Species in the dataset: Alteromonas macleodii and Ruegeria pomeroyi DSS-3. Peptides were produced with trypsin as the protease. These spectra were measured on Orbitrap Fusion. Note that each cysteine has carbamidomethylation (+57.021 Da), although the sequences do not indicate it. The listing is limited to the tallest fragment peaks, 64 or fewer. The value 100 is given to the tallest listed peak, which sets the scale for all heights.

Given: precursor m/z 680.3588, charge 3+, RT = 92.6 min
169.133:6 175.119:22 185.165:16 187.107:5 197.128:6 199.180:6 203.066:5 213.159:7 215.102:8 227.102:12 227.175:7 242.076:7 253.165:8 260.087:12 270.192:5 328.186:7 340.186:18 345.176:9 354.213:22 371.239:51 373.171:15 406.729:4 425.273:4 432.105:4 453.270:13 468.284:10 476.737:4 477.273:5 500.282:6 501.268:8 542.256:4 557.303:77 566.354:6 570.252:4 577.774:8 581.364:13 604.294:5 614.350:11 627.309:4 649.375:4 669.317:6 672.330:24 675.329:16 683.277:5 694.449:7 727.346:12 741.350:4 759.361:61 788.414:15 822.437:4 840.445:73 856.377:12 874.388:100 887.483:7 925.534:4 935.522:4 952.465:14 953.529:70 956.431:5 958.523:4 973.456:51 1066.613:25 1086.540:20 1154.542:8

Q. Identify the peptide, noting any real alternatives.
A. GSDLKPEIILVDSDGEPVR (very high, 99%)

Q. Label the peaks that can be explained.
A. y1 175.119 | y3 371.239 | y4 500.282 | y5 557.303 | y6 672.330 | y7 759.361 | y8 874.388 | y9 973.456 | y10 1086.540 | b3 260.087 | b4 373.171 | b5 501.268 | b8 840.445 | b9 953.529 | b10 1066.613 | y3-NH3 354.213 | y7-H2O 741.350 | y8-H2O 856.377 | y9-NH3 956.431 | b3-H2O 242.076 | b8-H2O 822.437 | b9-H2O 935.522 | a4 345.176 | a9 925.534 | internal PV-CO 169.133 | internal LV-CO 185.165 | internal VD-CO 187.107 | internal PV 197.128 | internal II-CO 199.180 | internal SD 203.066 | internal LV 213.159 | internal VD 215.102 | internal PE 227.102 | internal II 227.175 | internal LVD 328.186 | internal PEI 340.186 | internal PEII 453.270 | internal LKPE 468.284 | internal PEIIL 566.354
Apparently also in the isolation window: LRPPGQMGDMAVIAEQAEK/3 at m/z 681.01, with b2 270.192 | y5 604.294 | b6 649.375 | y6 675.329 | y7 788.414 | y8 887.483 | b9 952.465 | y9 958.523 | b11 1154.542